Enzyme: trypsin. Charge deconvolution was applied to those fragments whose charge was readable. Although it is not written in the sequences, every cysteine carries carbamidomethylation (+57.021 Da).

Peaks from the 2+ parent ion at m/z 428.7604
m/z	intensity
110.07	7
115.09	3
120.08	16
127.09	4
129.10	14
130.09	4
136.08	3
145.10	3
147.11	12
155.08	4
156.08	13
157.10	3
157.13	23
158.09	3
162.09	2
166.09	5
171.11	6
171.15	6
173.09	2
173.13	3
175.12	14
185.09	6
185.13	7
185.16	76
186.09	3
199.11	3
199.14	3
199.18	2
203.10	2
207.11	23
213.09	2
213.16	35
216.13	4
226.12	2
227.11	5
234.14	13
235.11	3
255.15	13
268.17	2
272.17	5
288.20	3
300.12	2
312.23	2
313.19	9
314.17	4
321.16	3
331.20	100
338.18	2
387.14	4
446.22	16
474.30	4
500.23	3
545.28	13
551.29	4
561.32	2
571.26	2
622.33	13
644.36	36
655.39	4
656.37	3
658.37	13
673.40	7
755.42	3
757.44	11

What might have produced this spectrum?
{"VLVVDPSK": 0.99}

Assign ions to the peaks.
y1-H2O (129.10) | y1-NH3 (130.09) | y1 (147.11) | internal PS-CO (157.10) | internal VV-CO (171.15) | internal PS (185.09) | a2 (185.16) | internal VV (199.14) | internal DP (213.09) | b2 (213.16) | y2-H2O (216.13) | y2 (234.14) | internal DPS (300.12) | b3 (312.23) | y3-H2O (313.19) | y3-NH3 (314.17) | y3 (331.20) | y4 (446.22) | y6 (644.36) | y7 (757.44)

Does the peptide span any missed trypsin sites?
Missed cleavages: none.

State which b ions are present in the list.
b2 and b3.

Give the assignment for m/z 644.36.
Identity of m/z 644.36: y6 - the last 6 residues (VVDPSK), charge 1+.